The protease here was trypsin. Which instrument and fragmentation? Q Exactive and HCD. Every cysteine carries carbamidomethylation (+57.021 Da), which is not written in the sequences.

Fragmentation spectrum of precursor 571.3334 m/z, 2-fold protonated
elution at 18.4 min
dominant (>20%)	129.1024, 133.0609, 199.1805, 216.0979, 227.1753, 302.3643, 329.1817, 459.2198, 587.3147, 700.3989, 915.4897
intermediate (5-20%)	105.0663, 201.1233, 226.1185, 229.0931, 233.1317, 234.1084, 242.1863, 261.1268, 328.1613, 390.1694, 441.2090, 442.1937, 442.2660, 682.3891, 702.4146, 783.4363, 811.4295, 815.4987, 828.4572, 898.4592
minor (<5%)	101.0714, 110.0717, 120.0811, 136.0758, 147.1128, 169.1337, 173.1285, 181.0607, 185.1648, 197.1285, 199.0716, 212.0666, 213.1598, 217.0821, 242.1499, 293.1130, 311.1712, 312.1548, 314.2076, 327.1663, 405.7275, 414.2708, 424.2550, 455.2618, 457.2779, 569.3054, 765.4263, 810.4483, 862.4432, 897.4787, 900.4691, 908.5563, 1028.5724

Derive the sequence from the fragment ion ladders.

Precursor: m/z 571.3334; charge: 2+; neutral mass: 1140.652 Da.

y ladder, starting at 19.018 for water plus a proton, read from the C-terminus:
y1 133.0609: +114.0431 = N
y2 234.1084: +101.0475 = T
y4 459.2198: +225.1114 = possibly P + Q
y5 587.3147: +128.0949 = K
y6 700.3989: +113.0842 = L/I
y7 828.4572: +128.0583 = Q
y8 915.4897: +87.0325 = S
y9 1028.5724: +113.0827 = L/I
Last y ion to whole peptide (MH+): 113.09 = L/I

From the N-terminus, the b series, with one proton (1.007) as its origin:
b2 227.1753: +226.1680 = possibly L/I + L/I
b3 314.2076: +87.0323 = S
b4 442.2660: +128.0584 = Q
b ion 908.5563: +466.2903 = a stretch that the mass alone does not identify
Subtracting water and the last b ion from MH+: 215.09 = possibly N + T, or Q + S

Sequence with mass gaps: LLSQLK{225.1114}TN. L = Leu or Ile.

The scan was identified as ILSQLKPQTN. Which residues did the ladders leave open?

Gap 225.1114 -> PQ (225.111)
Its calculated mass is 1140.650 Da, and the precursor gives 1140.652.

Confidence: 99%
Assigned peaks:
Imm-Q	101.0714
y(1)	133.0609
LS-28 internal	173.1285
a(2)	199.1805
LS internal	201.1233
y(2)-18	216.0979
y(2)-17	217.0821
PQ internal	226.1185
b(2)	227.1753
y(2)	234.1084
QL internal	242.1499
LK internal	242.1863
LSQ-18 internal	311.1712
b(3)	314.2076
PQT internal	327.1663
LSQ internal	329.1817
y(7)-18(2+)	405.7275
a(4)	414.2708
b(4)-18	424.2550
y(4)-18	441.2090
y(4)-17	442.1937
b(4)	442.2660
KPQT internal	455.2618
SQLK internal	457.2779
y(4)	459.2198
y(5)-18	569.3054
y(5)	587.3147
y(6)-18	682.3891
y(6)	700.3989
y(7)-18	810.4483
y(7)-17	811.4295
y(7)	828.4572
y(8)-18	897.4787
y(8)-17	898.4592
b(8)	908.5563
y(8)	915.4897
y(9)	1028.5724